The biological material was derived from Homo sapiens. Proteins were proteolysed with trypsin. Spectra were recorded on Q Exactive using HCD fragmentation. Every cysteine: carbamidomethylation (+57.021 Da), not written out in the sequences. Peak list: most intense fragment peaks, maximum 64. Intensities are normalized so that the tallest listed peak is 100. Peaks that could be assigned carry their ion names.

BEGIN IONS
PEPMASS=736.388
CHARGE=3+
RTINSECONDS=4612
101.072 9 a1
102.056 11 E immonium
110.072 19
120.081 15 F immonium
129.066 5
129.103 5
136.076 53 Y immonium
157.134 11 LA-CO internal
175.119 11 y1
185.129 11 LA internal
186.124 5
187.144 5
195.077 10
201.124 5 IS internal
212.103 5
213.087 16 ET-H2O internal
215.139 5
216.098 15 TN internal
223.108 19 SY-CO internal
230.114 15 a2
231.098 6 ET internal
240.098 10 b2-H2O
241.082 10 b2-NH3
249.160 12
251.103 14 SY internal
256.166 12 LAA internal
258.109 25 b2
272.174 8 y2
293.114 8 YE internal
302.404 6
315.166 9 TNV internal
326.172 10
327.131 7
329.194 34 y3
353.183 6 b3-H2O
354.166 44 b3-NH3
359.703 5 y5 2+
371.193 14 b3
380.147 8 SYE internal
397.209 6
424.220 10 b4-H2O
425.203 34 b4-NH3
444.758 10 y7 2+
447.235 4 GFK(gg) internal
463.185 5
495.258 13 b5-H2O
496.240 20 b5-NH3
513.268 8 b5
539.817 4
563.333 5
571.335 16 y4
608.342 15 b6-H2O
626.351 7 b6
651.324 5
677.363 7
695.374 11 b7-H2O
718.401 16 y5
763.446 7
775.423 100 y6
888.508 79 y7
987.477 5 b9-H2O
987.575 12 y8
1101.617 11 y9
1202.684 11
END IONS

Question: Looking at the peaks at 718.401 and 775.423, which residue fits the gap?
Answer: The separation is 57.022, consistent with glycine (G) at residue mass 57.021.

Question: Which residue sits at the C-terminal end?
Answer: The residue is arginine (R).

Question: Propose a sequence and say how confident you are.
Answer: QELAAISYETNVLGFK(gg)GPR - 99%

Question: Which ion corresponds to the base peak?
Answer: m/z 775.423 corresponds to y6, i.e. the last 6 residues (GFKGPR), charge 1+.